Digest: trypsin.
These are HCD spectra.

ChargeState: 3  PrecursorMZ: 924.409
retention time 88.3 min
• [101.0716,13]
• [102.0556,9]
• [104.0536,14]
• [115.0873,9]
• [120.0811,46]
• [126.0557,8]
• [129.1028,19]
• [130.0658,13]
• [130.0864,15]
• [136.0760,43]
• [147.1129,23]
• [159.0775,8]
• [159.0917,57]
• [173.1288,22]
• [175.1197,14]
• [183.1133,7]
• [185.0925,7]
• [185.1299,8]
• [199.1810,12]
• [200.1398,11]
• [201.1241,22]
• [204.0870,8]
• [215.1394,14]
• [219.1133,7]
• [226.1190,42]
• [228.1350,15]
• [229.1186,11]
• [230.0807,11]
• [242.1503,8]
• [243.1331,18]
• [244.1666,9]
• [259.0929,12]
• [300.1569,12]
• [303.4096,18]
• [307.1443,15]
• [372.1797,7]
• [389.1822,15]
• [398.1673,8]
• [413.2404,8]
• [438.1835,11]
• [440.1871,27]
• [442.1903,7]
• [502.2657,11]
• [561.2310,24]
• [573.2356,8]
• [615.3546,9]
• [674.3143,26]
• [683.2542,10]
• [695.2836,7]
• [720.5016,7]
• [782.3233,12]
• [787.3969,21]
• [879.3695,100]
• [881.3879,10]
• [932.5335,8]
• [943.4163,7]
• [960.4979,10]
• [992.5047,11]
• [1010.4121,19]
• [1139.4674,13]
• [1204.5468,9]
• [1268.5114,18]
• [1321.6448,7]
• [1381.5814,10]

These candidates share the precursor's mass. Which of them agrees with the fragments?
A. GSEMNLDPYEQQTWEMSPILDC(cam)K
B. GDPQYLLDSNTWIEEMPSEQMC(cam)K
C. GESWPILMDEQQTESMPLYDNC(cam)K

Option B, GDPQYLLDSNTWIEEMPSEQMC(cam)K. b and y ions with a match: 2 for A, 14 for B and 2 for C.

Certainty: very strong, 99%
Peaks accounted for: 101.0716 [Q immonium], 102.0556 [E immonium], 104.0536 [M immonium], 129.1028 [y1-H2O], 130.0864 [y1-NH3], 136.0760 [Y immonium], 147.1129 [y1], 159.0917 [W immonium], 185.0925 [int PS], 201.1241 [int LD-CO], 215.1394 [int IE-CO], 226.1190 [int PQ], 229.1186 [int LD], 243.1331 [int IE], 259.0929 [int EE], 307.1443 [y2], 372.1797 [int IEE], 389.1822 [int PQY], 398.1673 [b4], 438.1835 [y3], 440.1871 [y7^2], 442.1903 [int PSEQ], 502.2657 [int PQYL], 561.2310 [b5], 573.2356 [int PSEQM], 615.3546 [int PQYLL], 674.3143 [b6], 695.2836 [y5], 782.3233 [y6], 787.3969 [b7], 879.3695 [y7], 1010.4121 [y8], 1204.5468 [b11], 1381.5814 [y11]